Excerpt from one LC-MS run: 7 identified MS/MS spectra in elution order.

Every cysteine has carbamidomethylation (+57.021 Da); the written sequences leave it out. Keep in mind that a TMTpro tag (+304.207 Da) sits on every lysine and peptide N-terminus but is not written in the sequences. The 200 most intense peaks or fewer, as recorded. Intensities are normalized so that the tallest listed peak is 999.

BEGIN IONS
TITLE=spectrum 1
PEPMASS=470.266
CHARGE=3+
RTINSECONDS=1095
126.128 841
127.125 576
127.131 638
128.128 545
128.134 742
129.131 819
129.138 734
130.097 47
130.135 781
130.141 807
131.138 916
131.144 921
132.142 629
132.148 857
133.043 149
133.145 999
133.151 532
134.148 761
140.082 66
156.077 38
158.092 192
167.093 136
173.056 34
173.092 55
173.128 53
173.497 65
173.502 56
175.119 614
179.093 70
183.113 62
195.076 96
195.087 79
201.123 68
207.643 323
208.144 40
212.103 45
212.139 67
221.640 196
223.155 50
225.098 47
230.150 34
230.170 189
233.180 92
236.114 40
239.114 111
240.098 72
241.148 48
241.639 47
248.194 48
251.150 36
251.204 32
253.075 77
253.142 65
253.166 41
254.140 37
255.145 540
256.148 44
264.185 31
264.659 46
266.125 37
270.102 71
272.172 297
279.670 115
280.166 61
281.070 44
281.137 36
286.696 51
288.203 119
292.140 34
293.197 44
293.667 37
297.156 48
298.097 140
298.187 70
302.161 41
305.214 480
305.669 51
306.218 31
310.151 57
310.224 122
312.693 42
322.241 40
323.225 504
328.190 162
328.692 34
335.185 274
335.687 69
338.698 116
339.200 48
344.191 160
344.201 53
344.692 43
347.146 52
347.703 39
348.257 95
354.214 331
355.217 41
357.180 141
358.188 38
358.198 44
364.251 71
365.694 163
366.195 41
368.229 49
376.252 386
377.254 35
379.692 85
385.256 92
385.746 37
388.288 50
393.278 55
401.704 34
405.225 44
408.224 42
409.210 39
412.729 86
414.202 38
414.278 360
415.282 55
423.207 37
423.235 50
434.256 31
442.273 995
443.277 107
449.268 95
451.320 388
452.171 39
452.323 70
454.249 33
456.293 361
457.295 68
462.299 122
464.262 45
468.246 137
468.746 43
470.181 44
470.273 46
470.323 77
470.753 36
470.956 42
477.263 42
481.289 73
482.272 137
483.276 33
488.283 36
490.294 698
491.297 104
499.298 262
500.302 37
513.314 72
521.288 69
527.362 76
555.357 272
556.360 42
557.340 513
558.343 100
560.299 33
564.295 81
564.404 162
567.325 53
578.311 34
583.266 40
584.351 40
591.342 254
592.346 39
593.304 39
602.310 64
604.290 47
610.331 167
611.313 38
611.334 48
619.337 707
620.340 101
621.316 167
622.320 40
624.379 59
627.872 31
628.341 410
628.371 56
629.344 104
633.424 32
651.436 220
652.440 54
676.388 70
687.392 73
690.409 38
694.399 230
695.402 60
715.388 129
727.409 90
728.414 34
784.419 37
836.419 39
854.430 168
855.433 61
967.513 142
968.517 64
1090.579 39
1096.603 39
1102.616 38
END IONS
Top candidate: HLCHTALPR
P(correct): 0.99
Identified fragments:
- reporter, 133.145
- b1, 442.273
- reporter, 131.144
- reporter, 131.138
- reporter, 132.148
- reporter, 126.128
- reporter, 129.131
- reporter, 130.141
- reporter, 130.135
- reporter, 134.148
- reporter, 128.134
- reporter, 129.138
- reporter, 127.131
- reporter, 132.142
- y1, 175.119
- reporter, 127.125
- reporter, 128.128
- y2-NH3, 255.145
- reporter, 133.151
- y5, 557.340
- whole tag, 305.214
- y4, 456.293
- a1, 414.278
- y2, 272.172
- b2, 555.357
- y6, 694.399
- b1++, 221.640
- y1-NH3, 158.092
- y7, 854.430
- immonium C(cam), 133.043
- y8, 967.513
- b5-H2O++, 468.246
- b3, 715.388
- y6-H2O++, 338.698
- b1 iso1, 443.277
- y5 iso1, 558.343
- y3, 385.256
- a2, 527.362
- a3, 687.392
- y6-H2O, 676.388
- y4 iso1, 457.295
- y8 iso1, 968.517
- y7 iso1, 855.433
- y6 iso1, 695.402
- internal-HTA, 310.151
- a1 iso1, 415.282
- internal-HTAL, 423.235
- y3-NH3, 368.229
- y6-H2O++ iso1, 339.200
- precursor-H2O+++, 464.262
- y2-NH3 iso1, 256.148
- b3++, 358.198
- internal-CHTA, 470.181
- b5-H2O++ iso1, 468.746
- b2 iso1, 556.360
- y7-H2O, 836.419
- y6++, 347.703
- internal-HTA-H2O, 292.140
- whole tag iso1, 306.218

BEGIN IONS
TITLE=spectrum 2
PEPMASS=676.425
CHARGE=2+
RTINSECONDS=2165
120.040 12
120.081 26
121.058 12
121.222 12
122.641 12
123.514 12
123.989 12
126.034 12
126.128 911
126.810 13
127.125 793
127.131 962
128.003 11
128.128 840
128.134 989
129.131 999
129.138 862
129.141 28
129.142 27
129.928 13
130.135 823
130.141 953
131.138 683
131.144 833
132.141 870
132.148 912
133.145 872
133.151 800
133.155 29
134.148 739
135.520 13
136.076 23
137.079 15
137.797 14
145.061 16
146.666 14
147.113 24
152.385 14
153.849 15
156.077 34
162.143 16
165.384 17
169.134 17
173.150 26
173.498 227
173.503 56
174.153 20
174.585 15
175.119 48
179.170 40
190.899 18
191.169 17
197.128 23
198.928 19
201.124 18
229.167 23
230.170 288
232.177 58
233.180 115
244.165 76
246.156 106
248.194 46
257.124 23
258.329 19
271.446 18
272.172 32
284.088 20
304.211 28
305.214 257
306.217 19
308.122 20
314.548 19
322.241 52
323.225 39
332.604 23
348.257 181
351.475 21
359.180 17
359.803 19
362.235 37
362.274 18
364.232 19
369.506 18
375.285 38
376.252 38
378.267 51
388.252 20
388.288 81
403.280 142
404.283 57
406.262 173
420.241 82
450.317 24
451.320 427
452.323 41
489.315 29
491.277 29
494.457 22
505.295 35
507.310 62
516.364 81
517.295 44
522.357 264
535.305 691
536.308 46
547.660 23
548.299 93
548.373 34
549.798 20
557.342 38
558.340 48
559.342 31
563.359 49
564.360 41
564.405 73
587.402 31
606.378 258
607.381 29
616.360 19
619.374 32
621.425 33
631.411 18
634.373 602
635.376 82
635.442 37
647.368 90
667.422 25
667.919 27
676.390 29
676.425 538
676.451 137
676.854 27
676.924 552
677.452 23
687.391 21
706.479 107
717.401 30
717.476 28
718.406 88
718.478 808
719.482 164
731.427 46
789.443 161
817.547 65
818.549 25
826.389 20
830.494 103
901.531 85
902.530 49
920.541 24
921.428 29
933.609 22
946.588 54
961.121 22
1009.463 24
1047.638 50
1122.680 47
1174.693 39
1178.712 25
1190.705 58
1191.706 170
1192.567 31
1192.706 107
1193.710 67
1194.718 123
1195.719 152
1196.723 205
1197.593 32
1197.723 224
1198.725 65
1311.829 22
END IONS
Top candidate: TEVPVAK
P(correct): 0.99
Identified fragments:
- reporter, 129.131
- reporter, 128.134
- reporter, 127.131
- reporter, 130.141
- reporter, 132.148
- reporter, 126.128
- reporter, 133.145
- reporter, 132.141
- reporter, 129.138
- reporter, 128.128
- reporter, 131.144
- reporter, 130.135
- y4, 718.478
- reporter, 133.151
- reporter, 127.125
- reporter, 134.148
- b2, 535.305
- reporter, 131.138
- b3, 634.373
- precursor++ iso1, 676.924
- precursor++, 676.425
- y1, 451.320
- y2, 522.357
- a3, 606.378
- whole tag, 305.214
- b1, 406.262
- y4 iso1, 719.482
- b5, 830.494
- b6, 901.531
- b3 iso1, 635.376
- y5, 817.547
- a2, 507.310
- y6, 946.588
- a1, 378.267
- b6 iso1, 902.530
- b2 iso1, 536.308
- b4, 731.427
- b2-H2O, 517.295
- y1 iso1, 452.323
- y3, 621.425
- a3 iso1, 607.381
- reporter, 133.155
- reporter, 129.141
- reporter, 129.142
- precursor-NH3++, 667.919
- y5 iso1, 818.549
- precursor-H2O++, 667.422
- internal-VP, 197.128
- whole tag iso1, 306.217
- b3-H2O, 616.360
- internal-VP-CO, 169.134

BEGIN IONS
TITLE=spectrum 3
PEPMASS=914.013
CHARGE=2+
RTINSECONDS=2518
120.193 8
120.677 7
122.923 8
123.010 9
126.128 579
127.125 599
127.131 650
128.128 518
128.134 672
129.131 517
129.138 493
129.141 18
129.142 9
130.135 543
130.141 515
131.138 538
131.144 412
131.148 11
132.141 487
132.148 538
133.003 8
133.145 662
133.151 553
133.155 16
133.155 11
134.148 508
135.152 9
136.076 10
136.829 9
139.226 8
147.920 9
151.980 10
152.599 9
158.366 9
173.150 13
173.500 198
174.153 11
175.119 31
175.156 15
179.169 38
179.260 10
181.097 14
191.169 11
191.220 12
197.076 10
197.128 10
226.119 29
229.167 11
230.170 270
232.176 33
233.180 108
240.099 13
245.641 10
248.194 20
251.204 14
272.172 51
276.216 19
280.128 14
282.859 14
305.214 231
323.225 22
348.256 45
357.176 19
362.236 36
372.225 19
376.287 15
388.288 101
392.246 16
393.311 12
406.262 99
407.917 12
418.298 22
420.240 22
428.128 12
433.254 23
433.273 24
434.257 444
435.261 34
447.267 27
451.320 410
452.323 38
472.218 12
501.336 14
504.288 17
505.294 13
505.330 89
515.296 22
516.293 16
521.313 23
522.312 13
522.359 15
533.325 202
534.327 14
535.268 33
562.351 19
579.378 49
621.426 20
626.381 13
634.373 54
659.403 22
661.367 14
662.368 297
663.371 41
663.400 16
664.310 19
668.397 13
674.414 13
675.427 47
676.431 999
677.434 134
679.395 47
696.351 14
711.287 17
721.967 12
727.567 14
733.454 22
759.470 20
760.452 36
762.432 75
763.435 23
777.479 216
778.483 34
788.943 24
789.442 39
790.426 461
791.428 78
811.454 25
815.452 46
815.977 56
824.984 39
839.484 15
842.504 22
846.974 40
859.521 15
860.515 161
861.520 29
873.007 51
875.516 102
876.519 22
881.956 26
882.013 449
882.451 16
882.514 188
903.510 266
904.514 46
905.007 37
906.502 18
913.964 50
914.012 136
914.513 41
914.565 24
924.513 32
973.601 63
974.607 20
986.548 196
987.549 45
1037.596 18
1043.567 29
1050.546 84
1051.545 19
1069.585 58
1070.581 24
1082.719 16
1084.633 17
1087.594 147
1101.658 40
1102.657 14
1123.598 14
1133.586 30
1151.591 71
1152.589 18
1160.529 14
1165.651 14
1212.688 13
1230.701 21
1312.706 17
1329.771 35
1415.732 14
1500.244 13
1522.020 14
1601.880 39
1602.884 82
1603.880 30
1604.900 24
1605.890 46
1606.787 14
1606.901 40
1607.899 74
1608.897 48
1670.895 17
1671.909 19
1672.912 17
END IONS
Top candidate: EVEQLM[Oxidation]TPQK
P(correct): 0.99
Identified fragments:
- y3, 676.431
- reporter, 128.134
- reporter, 133.145
- reporter, 127.131
- reporter, 127.125
- reporter, 126.128
- reporter, 133.151
- reporter, 130.135
- reporter, 131.138
- reporter, 132.148
- reporter, 128.128
- reporter, 129.131
- reporter, 130.141
- reporter, 134.148
- reporter, 129.138
- reporter, 132.141
- b4, 790.426
- precursor-CH4SO++, 882.013
- b1, 434.257
- reporter, 131.144
- y1, 451.320
- b3, 662.368
- b5, 903.510
- whole tag, 305.214
- y4, 777.479
- b2, 533.325
- b6-CH4SO, 986.548
- precursor-CH4SO++ iso1, 882.514
- y5-CH4SO, 860.515
- b7-CH4SO, 1087.594
- precursor++, 914.012
- y3 iso1, 677.434
- a5, 875.516
- a1, 406.262
- a2, 505.330
- b6, 1050.546
- b4 iso1, 791.428
- a4, 762.432
- b7, 1151.591
- y6-CH4SO, 973.601
- a3, 634.373
- y2, 579.378
- b5 iso1, 904.514
- b6-CH4SO iso1, 987.549
- precursor++ iso1, 914.513
- b3 iso1, 663.371
- y7-CH4SO, 1101.658
- y1 iso1, 452.323
- y4-NH3, 760.452
- y9-CH4SO, 1329.771
- y4 iso1, 778.483
- b1 iso1, 435.261
- y5, 924.513
- b7-H2O, 1133.586
- internal-PQ, 226.119
- y5-CH4SO iso1, 861.520
- a4 iso1, 763.435
- a5 iso1, 876.519
- y3-NH3, 659.403
- y8-CH4SO, 1230.701
- y4-H2O, 759.470
- y6-CH4SO iso1, 974.607
- y2-NH3, 562.351
- internal-VEQ, 357.176
- b6 iso1, 1051.545
- reporter, 129.141
- y5-H2O, 906.502
- y6, 1037.596
- b7 iso1, 1152.589
- b9-CH4SO, 1312.706
- reporter, 133.155
- y7-CH4SO iso1, 1102.657
- a7, 1123.598
- y7, 1165.651
- b2 iso1, 534.327
- reporter, 131.148
- reporter, 133.155
- reporter, 129.142
- reporter, 135.152

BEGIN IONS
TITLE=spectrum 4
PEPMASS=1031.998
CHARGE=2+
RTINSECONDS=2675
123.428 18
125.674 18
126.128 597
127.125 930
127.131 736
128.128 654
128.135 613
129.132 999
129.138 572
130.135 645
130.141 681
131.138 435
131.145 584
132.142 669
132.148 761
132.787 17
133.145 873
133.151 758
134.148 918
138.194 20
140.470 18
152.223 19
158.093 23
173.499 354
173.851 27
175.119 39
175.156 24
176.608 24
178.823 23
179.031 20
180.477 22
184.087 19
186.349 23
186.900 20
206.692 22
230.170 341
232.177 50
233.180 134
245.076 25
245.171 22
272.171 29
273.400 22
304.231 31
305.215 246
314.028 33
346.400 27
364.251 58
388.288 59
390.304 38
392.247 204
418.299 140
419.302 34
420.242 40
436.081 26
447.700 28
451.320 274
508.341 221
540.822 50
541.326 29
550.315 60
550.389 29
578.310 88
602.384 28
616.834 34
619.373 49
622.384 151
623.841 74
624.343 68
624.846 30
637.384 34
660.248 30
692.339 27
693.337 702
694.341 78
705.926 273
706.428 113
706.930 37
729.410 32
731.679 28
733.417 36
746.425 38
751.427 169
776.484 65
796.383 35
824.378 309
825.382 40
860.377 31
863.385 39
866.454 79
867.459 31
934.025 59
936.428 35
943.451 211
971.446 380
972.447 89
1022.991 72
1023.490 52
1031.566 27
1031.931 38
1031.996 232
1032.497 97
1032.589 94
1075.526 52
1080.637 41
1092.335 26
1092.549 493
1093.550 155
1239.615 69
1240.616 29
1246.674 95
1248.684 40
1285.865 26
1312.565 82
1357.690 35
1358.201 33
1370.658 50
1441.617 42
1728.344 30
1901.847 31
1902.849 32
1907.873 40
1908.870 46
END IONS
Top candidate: SGEDMFPEDENGK
P(correct): 0.99
Identified fragments:
- reporter, 129.132
- reporter, 127.125
- reporter, 134.148
- reporter, 133.145
- reporter, 132.148
- reporter, 133.151
- reporter, 127.131
- b4, 693.337
- reporter, 130.141
- reporter, 132.142
- reporter, 128.128
- reporter, 130.135
- reporter, 128.135
- reporter, 126.128
- reporter, 131.145
- reporter, 129.138
- y7, 1092.549
- reporter, 131.138
- b6, 971.446
- b5, 824.378
- y1, 451.320
- whole tag, 305.215
- precursor++, 1031.996
- y2, 508.341
- a6, 943.451
- b1, 392.247
- y4, 751.427
- y7 iso1, 1093.550
- y3, 622.384
- precursor++ iso1, 1032.497
- b6 iso1, 972.447
- b3, 578.310
- b9, 1312.565
- y5, 866.454
- b4 iso1, 694.341
- precursor-H2O++, 1022.991
- y8, 1239.615
- a3, 550.315
- a1, 364.251
- precursor-H2O++ iso1, 1023.490
- y7-NH3, 1075.526
- y9, 1370.658
- b10, 1441.617
- b5 iso1, 825.382
- y4-H2O, 733.417
- a5, 796.383
- y5 iso1, 867.459
- y8 iso1, 1240.616
- internal-ED, 245.076

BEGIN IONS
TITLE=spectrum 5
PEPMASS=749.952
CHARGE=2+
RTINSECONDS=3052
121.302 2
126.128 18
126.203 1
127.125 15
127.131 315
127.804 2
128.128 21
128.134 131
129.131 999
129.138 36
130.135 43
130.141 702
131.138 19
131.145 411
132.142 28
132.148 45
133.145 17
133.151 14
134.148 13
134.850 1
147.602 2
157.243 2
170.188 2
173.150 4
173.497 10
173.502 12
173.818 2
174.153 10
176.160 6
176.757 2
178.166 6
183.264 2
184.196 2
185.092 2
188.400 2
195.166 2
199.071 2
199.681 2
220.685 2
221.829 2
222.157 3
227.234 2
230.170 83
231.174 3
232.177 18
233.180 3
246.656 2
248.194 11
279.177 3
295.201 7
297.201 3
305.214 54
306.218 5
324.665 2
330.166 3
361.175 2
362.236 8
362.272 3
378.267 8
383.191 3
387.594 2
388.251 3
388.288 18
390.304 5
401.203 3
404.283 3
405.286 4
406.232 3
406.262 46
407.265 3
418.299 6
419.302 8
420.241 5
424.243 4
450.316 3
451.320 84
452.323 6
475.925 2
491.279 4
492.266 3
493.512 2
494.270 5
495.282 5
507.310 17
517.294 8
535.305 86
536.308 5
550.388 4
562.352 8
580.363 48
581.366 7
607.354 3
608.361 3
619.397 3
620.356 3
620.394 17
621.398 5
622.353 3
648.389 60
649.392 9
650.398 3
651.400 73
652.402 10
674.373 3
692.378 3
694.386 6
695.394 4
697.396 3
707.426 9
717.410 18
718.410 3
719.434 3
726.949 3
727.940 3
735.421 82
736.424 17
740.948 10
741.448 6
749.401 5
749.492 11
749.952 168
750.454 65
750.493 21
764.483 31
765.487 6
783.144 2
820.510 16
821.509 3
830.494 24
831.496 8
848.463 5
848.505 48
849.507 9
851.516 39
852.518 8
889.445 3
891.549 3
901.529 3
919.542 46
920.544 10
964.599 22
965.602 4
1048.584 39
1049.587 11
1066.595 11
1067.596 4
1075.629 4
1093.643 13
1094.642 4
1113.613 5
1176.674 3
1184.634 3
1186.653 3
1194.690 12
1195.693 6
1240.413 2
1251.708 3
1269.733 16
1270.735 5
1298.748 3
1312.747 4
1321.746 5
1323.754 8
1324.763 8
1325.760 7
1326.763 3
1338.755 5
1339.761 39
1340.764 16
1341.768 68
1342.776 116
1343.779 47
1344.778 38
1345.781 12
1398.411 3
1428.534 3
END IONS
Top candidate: TELSLAEK
P(correct): 0.99
Identified fragments:
- reporter, 129.131
- reporter, 130.141
- reporter, 131.145
- reporter, 127.131
- precursor++, 749.952
- reporter, 128.134
- b2, 535.305
- y1, 451.320
- b4, 735.421
- y3, 651.400
- precursor++ iso1, 750.454
- b3, 648.389
- whole tag, 305.214
- y2, 580.363
- b5, 848.505
- b1, 406.262
- b6, 919.542
- reporter, 132.148
- reporter, 130.135
- b7, 1048.584
- y5, 851.516
- reporter, 129.138
- y4, 764.483
- reporter, 132.142
- b5-H2O, 830.494
- y6, 964.599
- reporter, 128.128
- reporter, 131.138
- b4-H2O, 717.410
- reporter, 126.128
- a3, 620.394
- reporter, 133.145
- b4 iso1, 736.424
- a2, 507.310
- a5, 820.510
- reporter, 127.125
- reporter, 133.151
- y7, 1093.643
- reporter, 134.148
- b7 iso1, 1049.587
- b6 iso1, 920.544
- y3 iso1, 652.402
- precursor-H2O++, 740.948
- b3 iso1, 649.392
- b5 iso1, 849.507
- a4, 707.426
- y5 iso1, 852.518
- b2-H2O, 517.294
- a1, 378.267
- y2-H2O, 562.352
- b5-H2O iso1, 831.496
- y2 iso1, 581.366
- y4 iso1, 765.487
- y1 iso1, 452.323
- precursor-H2O++ iso1, 741.448
- b2 iso1, 536.308
- whole tag iso1, 306.218
- a3 iso1, 621.398
- y7 iso1, 1094.642
- y7-H2O, 1075.629
- y6 iso1, 965.602
- b3 iso2, 650.398
- b6-H2O, 901.529
- a6, 891.549
- b4-H2O iso1, 718.410
- a5 iso1, 821.509
- internal-ELS, 330.166
- internal-SLAE, 401.203
- b1 iso1, 407.265

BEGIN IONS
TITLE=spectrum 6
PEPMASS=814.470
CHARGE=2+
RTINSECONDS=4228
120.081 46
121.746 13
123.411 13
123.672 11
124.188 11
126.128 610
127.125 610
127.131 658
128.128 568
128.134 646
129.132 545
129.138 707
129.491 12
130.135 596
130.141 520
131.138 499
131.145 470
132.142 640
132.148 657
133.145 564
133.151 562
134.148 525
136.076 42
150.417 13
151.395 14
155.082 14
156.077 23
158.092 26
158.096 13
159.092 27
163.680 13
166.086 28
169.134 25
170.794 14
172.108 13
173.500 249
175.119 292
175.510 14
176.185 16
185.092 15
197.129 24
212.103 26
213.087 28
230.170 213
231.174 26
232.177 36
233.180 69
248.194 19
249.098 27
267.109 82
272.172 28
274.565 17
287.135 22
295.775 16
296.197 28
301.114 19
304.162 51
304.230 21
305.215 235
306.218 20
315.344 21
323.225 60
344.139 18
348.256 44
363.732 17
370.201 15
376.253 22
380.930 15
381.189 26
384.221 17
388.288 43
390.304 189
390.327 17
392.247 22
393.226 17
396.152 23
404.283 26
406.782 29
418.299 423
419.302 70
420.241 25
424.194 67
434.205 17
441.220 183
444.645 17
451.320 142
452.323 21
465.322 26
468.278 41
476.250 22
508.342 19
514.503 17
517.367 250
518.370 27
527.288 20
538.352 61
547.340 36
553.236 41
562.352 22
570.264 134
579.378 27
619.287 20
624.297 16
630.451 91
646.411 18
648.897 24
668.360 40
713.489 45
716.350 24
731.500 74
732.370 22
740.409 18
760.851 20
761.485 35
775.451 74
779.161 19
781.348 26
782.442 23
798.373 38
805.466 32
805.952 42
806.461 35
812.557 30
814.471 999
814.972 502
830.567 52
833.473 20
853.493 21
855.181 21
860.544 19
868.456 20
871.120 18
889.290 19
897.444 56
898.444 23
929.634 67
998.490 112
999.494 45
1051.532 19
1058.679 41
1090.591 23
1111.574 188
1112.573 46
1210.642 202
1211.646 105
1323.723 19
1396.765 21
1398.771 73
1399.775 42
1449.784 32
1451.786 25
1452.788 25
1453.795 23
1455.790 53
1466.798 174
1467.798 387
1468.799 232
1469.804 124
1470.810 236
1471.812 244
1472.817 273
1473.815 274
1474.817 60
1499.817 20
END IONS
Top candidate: IVITVVEEHER
P(correct): 0.99
Identified fragments:
- precursor++, 814.471
- reporter, 129.138
- reporter, 127.131
- reporter, 132.148
- reporter, 128.134
- reporter, 132.142
- reporter, 126.128
- reporter, 127.125
- reporter, 130.135
- reporter, 128.128
- reporter, 133.145
- reporter, 133.151
- reporter, 129.132
- reporter, 134.148
- reporter, 130.141
- precursor++ iso1, 814.972
- reporter, 131.138
- reporter, 131.145
- b1, 418.299
- y1, 175.119
- b2, 517.367
- whole tag, 305.215
- y10, 1210.642
- a1, 390.304
- y9, 1111.574
- y3, 441.220
- y4, 570.264
- y8, 998.490
- y10 iso1, 1211.646
- b3, 630.451
- b4, 731.500
- b1 iso1, 419.302
- y3-NH3, 424.194
- b6, 929.634
- y7, 897.444
- b5, 830.567
- y2, 304.162
- y9 iso1, 1112.573
- y8 iso1, 999.494
- b4-H2O, 713.489
- precursor-NH3++, 805.952
- b7, 1058.679
- y4-NH3, 553.236
- y6, 798.373
- precursor-NH3++ iso1, 806.461
- precursor-H2O++, 805.466
- b5-H2O, 812.557
- b2 iso1, 518.370
- y1-NH3, 158.092
- y6-NH3, 781.348
- y7 iso1, 898.444
- internal-EEH, 396.152
- y2-NH3, 287.135
- whole tag iso1, 306.218

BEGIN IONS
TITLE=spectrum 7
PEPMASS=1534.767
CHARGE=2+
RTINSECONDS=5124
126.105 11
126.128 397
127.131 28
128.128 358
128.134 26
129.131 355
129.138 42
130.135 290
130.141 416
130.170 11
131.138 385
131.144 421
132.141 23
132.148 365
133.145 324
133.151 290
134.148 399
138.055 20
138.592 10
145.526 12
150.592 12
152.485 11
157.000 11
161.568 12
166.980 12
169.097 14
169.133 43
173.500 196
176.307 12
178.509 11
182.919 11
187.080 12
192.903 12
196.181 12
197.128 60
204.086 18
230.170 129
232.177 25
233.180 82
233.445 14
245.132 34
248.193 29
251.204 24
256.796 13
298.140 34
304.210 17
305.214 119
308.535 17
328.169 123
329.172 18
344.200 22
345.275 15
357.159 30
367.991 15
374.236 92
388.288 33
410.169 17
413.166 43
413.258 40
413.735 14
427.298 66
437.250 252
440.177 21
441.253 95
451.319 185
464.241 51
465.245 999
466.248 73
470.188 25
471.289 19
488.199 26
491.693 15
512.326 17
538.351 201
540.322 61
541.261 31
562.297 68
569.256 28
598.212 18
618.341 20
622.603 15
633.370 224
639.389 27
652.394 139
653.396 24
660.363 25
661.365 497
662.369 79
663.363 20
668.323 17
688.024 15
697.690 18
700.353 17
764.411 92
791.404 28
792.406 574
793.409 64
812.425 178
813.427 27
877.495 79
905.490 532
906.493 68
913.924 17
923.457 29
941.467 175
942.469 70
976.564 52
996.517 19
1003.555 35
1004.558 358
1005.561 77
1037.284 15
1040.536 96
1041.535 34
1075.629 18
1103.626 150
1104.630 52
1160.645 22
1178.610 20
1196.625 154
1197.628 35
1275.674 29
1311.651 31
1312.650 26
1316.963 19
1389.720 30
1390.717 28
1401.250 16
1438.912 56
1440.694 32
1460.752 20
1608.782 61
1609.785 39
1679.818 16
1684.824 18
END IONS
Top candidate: CPVMLVVGDNAPAEDGVVECNSK
P(correct): 0.99
Identified fragments:
- b1, 465.245
- b4, 792.406
- b5, 905.490
- b3, 661.365
- reporter, 131.144
- reporter, 130.141
- reporter, 134.148
- reporter, 126.128
- reporter, 131.138
- reporter, 132.148
- reporter, 128.128
- b6, 1004.558
- reporter, 129.131
- reporter, 133.145
- reporter, 130.135
- reporter, 133.151
- a1, 437.250
- a3, 633.370
- y2, 538.351
- y1, 451.319
- y4, 812.425
- y5, 941.467
- y8, 1196.625
- b7, 1103.626
- y3, 652.394
- internal-PVM, 328.169
- whole tag, 305.214
- y6, 1040.536
- internal-PVML, 441.253
- a4, 764.411
- a5, 877.495
- b3 iso1, 662.369
- b6 iso1, 1005.561
- b1 iso1, 466.248
- y5 iso1, 942.469
- b2, 562.297
- b5 iso1, 906.493
- b4 iso1, 793.409
- y12, 1608.782
- internal-PVMLV, 540.322
- internal-PV, 197.128
- b7 iso1, 1104.630
- a6, 976.564
- internal-PV-CO, 169.133
- internal-PAED, 413.166
- reporter, 129.138
- y12 iso1, 1609.785
- y8 iso1, 1197.628
- internal-PAE, 298.140
- internal-ML, 245.132
- y6 iso1, 1041.535
- y10, 1440.694
- y9, 1311.651
- b10, 1389.720
- y5-H2O, 923.457
- b9, 1275.674
- internal-PAEDGV, 569.256
- b10 iso1, 1390.717
- reporter, 127.131
- y4 iso1, 813.427
- internal-PVMLVV, 639.389
- reporter, 128.134
- y9 iso1, 1312.650
- internal-PAEDG, 470.188
- y3 iso1, 653.396
- reporter, 132.141
- internal-VML, 344.200
- b8, 1160.645
- b11, 1460.752
- y8-H2O, 1178.610
- a7, 1075.629
- internal-PVM iso1, 329.172
- y13, 1679.818
- internal-AP, 169.097

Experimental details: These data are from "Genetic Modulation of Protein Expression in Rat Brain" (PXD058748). Sample from Rattus norvegicus. Sample details: material: whole brain. The proteins were cleaved with trypsin. The mass spectrometer used was Orbitrap Fusion, with HCD as the fragmentation method.